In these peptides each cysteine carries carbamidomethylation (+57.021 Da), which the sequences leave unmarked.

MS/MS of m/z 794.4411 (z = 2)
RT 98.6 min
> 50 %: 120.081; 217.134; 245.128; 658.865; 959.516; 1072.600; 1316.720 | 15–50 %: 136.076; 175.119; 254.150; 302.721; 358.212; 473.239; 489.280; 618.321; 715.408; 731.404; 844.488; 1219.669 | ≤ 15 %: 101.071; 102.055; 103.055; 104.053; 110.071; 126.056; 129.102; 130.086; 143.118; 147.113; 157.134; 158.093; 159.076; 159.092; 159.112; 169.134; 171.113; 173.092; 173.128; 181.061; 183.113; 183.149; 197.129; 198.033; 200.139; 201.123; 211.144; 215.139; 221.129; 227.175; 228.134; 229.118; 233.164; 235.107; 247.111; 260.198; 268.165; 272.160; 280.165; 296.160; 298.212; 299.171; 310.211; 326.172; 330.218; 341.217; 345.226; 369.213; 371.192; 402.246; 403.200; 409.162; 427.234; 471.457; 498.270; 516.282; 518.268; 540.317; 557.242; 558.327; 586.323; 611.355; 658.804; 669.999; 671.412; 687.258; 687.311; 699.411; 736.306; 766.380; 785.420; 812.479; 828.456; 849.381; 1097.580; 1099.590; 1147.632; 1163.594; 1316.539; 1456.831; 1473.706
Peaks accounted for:
| m/z | ion |
|---|---|
| 175.119 | y1 +R |
| 345.226 | y3 +GL |
| 402.246 | y4 +G |
| 489.280 | y5 +S |
| 618.321 | y6 +E |
| 731.404 | y7 +L |
| 844.488 | y8 +L |
| 959.516 | y9 +D |
| 1072.600 | y10 +L |
| 1219.669 | y11 +F |
| 1316.720 | y12 +P |
| 658.865 | y12++ |
| 715.408 | y13++ +L |
| 159.076 | b2 +AS |
| 272.160 | b3 +L |
| 369.213 | b4 +P |
| 516.282 | b5 +F |
| 158.093 | y1-NH3 |
| 254.150 | b3-H2O |
| 498.270 | b5-H2O |
| 611.355 | b6-H2O |
| 341.217 | a4 |
| 143.118 | int(GL-CO) |
| 171.113 | int(GL) |
| 173.128 | int(SL-CO) |
| 183.113 | int(SL-H2O) |
| 183.149 | int(LP-CO) |
| 201.123 | int(SL) |
| 211.144 | int(LP) |
| 217.134 | int(PF-CO) |
| 227.175 | int(LL) |
| 228.134 | int(GGL) |
| 229.118 | int(LD) |
| 245.128 | int(PF) |
| 358.212 | int(LPF) |
| 473.239 | int(PFLD) |
| 586.323 | int(PFLDL) |
| 699.411 | int(PFLDLL) |
| 102.055 | E immonium |
| 120.081 | F immonium |
Leading candidate: ASLPFLDLLESGGLR
Est. probability: 99%
Close rivals: none
Calculated mass: 1586.8668 Da
Mass error: +0.5 ppm
Matched intensity: 76%
Bond coverage: 12 of 14
Protein: Protein-glutamine gamma-glutamyltransferase Z (TGM7, Q96PF1)
Protein positions: 472-486
Species: Homo sapiens
Residues whose order the peaks leave open: A1-S2, G13-L14

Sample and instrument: The sample analysed here came from Homo sapiens. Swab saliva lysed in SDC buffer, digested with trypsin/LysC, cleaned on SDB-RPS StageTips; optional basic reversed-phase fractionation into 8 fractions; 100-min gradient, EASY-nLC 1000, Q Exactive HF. Sample details: material: saliva; clinical group: healthy; fraction: 4. Enzyme: trypsin. For these spectra the fragmentation method was HCD.